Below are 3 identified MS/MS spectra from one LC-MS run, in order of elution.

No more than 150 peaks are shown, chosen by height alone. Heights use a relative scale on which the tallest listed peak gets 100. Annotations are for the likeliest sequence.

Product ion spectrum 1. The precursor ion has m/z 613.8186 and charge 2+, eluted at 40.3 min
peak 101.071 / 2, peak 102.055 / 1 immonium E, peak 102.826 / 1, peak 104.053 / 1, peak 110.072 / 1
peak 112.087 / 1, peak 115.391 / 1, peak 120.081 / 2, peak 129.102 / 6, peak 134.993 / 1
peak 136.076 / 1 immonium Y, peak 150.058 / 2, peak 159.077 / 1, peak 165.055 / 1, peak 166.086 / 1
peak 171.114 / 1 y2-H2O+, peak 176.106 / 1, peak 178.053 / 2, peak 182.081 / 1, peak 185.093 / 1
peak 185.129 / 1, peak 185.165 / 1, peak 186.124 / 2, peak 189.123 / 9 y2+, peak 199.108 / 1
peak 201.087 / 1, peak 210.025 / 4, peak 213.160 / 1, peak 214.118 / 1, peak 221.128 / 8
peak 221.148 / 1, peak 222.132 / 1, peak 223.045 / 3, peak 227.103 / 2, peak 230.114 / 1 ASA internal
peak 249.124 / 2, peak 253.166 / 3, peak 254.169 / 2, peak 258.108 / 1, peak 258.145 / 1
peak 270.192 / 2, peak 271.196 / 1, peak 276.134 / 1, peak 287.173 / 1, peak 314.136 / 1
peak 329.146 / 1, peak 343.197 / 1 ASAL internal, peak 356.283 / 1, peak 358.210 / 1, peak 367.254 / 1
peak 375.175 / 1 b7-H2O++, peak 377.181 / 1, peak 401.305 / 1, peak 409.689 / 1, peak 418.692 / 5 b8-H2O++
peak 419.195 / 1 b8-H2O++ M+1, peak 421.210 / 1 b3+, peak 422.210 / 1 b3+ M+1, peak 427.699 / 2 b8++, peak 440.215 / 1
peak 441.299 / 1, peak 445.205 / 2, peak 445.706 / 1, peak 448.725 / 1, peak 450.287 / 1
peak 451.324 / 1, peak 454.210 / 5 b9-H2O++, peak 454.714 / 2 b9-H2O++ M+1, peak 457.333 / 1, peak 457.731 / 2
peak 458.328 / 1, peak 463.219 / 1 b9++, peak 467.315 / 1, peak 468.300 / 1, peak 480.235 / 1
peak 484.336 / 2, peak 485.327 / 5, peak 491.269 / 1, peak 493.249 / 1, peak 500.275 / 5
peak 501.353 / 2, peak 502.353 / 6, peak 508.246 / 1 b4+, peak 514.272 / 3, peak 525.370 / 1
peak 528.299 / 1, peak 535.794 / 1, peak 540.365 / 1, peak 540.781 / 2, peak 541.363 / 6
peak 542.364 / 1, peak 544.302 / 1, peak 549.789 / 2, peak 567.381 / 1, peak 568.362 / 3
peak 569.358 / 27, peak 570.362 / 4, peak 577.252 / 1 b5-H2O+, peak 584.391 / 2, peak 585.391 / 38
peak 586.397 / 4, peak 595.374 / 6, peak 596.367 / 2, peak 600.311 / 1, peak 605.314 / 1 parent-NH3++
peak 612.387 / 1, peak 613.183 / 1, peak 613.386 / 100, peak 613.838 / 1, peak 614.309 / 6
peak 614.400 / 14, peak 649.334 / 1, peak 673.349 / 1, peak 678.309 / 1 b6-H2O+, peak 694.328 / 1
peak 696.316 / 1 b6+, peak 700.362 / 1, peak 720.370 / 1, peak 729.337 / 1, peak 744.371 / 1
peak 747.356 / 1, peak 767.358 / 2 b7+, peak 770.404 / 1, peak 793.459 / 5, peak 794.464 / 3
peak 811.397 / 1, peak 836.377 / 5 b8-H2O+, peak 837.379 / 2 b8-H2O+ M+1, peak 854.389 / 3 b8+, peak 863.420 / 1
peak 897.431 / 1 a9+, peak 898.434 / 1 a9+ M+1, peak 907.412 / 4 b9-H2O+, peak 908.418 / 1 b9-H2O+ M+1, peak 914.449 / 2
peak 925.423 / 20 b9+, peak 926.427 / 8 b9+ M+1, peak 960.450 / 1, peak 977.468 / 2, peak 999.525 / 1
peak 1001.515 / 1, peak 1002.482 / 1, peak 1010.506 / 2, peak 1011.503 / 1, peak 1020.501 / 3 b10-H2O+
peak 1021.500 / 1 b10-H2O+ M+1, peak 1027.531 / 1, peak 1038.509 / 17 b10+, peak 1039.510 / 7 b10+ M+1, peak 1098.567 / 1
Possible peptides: {"KYESSTASALVA": "99%"}
Molecular formula: C53H87N13O20; Theoretical neutral mass: 1225.6190 Da; Bonds covered: 7 of 11; From protein: Small ribosomal subunit protein uS15 (RPS13, P62277)

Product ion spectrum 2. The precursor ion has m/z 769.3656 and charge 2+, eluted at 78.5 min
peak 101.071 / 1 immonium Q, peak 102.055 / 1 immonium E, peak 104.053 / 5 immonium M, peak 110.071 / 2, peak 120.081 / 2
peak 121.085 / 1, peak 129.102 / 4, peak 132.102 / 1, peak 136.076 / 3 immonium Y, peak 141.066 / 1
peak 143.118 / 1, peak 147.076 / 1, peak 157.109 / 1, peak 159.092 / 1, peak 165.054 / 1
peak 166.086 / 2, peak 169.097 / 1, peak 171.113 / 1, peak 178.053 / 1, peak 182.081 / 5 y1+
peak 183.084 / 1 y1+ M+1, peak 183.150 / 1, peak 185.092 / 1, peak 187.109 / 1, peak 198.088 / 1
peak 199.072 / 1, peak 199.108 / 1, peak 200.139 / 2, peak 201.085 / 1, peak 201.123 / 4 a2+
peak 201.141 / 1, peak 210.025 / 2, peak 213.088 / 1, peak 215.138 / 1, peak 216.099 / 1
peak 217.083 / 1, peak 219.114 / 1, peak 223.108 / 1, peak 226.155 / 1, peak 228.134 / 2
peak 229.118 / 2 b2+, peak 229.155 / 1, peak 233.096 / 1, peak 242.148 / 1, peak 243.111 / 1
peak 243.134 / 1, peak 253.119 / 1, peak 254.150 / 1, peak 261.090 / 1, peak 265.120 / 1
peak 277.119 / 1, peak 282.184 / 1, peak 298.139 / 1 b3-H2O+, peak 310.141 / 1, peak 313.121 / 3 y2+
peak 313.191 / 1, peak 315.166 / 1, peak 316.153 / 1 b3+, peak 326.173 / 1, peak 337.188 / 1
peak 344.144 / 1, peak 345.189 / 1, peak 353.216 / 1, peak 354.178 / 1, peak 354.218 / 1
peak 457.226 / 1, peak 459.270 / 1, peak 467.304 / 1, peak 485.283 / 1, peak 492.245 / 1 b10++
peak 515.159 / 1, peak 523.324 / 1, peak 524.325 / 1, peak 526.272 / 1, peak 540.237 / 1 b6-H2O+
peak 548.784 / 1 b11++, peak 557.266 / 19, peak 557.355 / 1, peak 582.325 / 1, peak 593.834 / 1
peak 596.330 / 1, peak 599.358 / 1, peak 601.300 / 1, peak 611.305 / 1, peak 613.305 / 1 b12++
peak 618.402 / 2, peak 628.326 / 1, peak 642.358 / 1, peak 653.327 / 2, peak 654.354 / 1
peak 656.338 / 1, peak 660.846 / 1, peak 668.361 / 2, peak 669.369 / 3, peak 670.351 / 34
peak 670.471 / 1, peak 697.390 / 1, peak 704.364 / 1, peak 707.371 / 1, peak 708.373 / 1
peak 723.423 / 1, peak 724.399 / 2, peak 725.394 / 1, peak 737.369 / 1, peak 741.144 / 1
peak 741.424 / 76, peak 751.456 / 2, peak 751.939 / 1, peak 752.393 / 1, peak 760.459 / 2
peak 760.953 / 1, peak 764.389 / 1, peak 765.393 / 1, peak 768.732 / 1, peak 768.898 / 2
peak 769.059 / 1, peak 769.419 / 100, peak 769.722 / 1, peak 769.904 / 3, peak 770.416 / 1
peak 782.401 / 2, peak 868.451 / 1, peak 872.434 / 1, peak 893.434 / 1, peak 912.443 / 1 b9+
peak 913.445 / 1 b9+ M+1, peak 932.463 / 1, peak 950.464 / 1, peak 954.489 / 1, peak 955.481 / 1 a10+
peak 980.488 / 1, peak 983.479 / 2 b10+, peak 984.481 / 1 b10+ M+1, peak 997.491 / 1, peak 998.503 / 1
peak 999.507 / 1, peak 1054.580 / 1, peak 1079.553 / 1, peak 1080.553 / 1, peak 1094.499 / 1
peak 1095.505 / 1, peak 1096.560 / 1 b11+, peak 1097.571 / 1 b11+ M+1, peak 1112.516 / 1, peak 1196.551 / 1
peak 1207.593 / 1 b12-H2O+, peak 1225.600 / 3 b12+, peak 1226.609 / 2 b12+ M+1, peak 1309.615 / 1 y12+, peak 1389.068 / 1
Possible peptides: {"DLSQGGPKEALEMY": "90%"}
Molecular formula: C66H104N16O24S; Theoretical neutral mass: 1536.7130 Da; Bonds covered: 7 of 13; From protein: Diacylglycerol kinase zeta (DGKZ, Q13574)

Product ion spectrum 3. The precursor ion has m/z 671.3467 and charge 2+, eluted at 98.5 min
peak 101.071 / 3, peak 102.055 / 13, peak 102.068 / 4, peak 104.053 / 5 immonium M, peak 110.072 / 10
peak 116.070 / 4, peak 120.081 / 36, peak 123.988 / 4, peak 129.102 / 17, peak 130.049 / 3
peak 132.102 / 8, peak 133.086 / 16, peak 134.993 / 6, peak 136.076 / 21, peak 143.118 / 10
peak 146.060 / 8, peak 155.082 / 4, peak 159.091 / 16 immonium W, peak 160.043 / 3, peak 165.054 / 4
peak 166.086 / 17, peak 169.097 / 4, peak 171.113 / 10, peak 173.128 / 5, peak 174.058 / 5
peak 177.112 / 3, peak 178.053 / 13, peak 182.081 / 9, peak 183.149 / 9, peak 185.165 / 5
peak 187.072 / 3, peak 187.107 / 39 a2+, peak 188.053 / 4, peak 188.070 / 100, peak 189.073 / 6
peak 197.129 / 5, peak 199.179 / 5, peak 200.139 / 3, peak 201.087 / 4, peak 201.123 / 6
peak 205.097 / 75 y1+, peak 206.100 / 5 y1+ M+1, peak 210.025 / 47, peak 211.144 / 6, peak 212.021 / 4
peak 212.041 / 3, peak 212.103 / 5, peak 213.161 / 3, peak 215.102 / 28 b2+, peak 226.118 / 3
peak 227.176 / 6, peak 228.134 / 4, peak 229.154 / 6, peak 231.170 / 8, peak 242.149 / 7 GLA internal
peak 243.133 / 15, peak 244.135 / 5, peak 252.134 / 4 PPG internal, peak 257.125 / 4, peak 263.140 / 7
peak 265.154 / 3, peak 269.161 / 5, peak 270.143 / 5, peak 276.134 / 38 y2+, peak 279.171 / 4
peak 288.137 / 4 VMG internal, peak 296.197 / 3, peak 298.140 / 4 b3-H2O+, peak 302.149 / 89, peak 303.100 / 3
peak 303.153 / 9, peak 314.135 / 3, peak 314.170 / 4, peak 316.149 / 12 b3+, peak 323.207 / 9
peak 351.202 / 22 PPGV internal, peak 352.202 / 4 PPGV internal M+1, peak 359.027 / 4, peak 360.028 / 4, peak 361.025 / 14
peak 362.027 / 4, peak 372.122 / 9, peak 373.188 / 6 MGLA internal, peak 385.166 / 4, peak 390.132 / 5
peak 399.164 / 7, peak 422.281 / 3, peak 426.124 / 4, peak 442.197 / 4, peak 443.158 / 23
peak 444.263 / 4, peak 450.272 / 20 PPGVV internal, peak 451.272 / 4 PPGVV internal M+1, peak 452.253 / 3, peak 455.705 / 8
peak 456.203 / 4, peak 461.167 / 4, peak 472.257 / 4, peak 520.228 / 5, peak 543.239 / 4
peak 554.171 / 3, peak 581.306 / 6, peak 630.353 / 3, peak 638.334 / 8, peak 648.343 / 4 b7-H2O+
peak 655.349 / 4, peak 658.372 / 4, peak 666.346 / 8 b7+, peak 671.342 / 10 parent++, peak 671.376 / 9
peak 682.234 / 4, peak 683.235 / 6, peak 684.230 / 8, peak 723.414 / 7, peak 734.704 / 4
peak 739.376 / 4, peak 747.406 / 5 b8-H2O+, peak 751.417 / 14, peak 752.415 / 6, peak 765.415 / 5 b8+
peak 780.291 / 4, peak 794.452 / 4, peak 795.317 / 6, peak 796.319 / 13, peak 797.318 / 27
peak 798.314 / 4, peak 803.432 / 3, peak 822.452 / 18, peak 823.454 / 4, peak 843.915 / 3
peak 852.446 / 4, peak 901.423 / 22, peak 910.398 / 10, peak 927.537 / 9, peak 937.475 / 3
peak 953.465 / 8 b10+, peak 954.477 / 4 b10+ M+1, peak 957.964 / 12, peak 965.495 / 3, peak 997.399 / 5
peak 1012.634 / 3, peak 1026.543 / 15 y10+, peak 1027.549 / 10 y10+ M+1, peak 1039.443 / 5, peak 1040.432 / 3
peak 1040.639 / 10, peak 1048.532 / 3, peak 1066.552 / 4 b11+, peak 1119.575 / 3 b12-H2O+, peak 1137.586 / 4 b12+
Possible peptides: {"DVTPPGVVMGLAW": "99%"}
Molecular formula: C62H96N14O17S; Theoretical neutral mass: 1340.6799 Da; Bonds covered: 7 of 12; From protein: Lon protease homolog, mitochondrial (LONP1, P36776)

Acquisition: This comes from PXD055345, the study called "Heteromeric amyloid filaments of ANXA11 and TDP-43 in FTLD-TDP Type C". The sample under study is from Homo sapiens. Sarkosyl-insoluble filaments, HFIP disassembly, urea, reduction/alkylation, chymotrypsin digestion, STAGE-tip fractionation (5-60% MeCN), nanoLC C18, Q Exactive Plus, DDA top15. The enzyme used for digestion was chymotrypsin. Acquisition details: instrument Q Exactive Plus, fragmentation HCD.